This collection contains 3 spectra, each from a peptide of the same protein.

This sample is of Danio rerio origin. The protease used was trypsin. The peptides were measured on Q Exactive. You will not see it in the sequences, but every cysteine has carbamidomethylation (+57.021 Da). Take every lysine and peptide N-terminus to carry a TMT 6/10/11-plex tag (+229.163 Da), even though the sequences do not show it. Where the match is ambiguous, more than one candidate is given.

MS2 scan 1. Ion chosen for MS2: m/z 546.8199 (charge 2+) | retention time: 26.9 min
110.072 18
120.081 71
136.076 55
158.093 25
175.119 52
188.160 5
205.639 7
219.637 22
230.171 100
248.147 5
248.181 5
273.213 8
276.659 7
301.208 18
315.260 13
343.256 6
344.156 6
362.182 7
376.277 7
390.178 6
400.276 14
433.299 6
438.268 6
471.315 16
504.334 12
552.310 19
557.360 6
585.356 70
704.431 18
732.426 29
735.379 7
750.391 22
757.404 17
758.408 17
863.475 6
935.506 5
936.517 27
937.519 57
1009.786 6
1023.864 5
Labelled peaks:
m/z 175.12: y1
m/z 750.39: y7
m/z 343.26: b1
m/z 400.28: b2
m/z 471.32: b3
m/z 585.36: b4
m/z 732.43: b5
m/z 158.09: y1-NH3
m/z 315.26: a1
m/z 557.36: a4
m/z 704.43: a5
m/z 390.18: internal GANF
m/z 120.08: imm. F
m/z 230.17: whole tag
Peptide matches: {"IGANFVSR": 0.98}

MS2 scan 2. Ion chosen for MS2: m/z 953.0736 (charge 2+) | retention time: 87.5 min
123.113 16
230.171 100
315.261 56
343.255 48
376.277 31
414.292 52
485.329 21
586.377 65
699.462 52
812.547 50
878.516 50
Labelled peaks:
m/z 376.28: y1
m/z 878.52: y5
m/z 343.26: b1
m/z 414.29: b2
m/z 485.33: b3
m/z 586.38: b4
m/z 699.46: b5
m/z 812.55: b6
m/z 315.26: a1
m/z 230.17: whole tag
Peptide matches: {"IAATILNTPELYK": 0.99}

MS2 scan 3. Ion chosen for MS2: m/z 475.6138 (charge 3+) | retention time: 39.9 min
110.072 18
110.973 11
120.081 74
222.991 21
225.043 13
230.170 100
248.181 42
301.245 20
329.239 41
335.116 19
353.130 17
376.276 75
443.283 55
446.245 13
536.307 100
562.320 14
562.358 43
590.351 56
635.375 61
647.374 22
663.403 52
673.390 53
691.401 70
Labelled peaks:
m/z 376.28: y1
m/z 536.31: y2
m/z 635.38: y3
m/z 329.24: b1
m/z 443.28: b3
m/z 590.35: b4
m/z 691.40: b5
m/z 673.39: b5-H2O
m/z 301.25: a1
m/z 562.36: a4
m/z 663.40: a5
m/z 120.08: imm. F
m/z 230.17: whole tag
Peptide matches: {"VGGFTVVCK": 0.99}

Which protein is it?
Aspartate aminotransferase, mitochondrial (got2a, Q7SYK7).

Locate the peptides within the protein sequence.
IGANFVSR (138-145), VGGFTVVCK (286-294), IAATILNTPELYK (324-336).

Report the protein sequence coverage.
That is 30 of 428 residues, so 7%.